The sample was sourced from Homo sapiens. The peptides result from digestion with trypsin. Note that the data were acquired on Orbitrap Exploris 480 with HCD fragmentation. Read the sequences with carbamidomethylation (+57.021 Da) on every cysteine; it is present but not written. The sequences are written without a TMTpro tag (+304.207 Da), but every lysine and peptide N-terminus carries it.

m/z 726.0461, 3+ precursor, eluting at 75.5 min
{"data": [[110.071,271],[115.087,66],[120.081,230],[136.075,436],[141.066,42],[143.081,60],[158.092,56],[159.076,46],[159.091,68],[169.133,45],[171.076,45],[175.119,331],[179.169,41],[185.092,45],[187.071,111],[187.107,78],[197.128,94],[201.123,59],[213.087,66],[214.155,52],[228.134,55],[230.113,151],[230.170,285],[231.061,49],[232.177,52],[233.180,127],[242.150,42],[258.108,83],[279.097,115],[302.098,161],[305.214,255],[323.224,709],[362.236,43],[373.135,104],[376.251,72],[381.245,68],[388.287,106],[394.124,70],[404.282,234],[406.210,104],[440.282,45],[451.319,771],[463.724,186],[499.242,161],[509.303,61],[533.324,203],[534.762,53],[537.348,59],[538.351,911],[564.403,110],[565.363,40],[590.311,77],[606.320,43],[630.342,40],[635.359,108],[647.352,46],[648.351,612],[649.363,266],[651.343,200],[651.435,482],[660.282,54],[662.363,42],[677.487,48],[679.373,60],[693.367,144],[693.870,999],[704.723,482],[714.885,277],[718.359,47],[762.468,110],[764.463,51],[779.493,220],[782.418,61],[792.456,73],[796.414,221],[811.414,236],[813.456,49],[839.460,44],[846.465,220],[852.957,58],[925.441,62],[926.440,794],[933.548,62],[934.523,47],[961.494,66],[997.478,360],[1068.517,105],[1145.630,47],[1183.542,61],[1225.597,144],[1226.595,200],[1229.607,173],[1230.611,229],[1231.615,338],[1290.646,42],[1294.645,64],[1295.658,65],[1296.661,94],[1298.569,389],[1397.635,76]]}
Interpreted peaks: 451.319 is y(1)+, 538.351 is y(2)+, 651.435 is y(3)+, 779.493 is y(4)+, 404.282 is b(1)+, 533.324 is b(2)+, 648.351 is b(3)+, 811.414 is b(4)+, 926.440 is b(5)+, 997.478 is b(6)+, 1068.517 is b(7)+, 1183.542 is b(8)+, 1298.569 is b(9)+, 1397.635 is b(10)+, 762.468 is y(4)-NH3+, 381.245 is y(4)-H2O++, 630.342 is b(3)-H2O+, 258.108 is int DAA, 302.098 is int ADD, 373.135 is int DAAD, 394.124 is int DYD, 136.075 is immonium Y, 305.214 is tag ion
Peptide: VEDYDAADDVQLSK (very high, 99%)
PTMs: only the fixed ones
Precursor error: -1.3 ppm
Precursor neutral mass: 2175.116 Da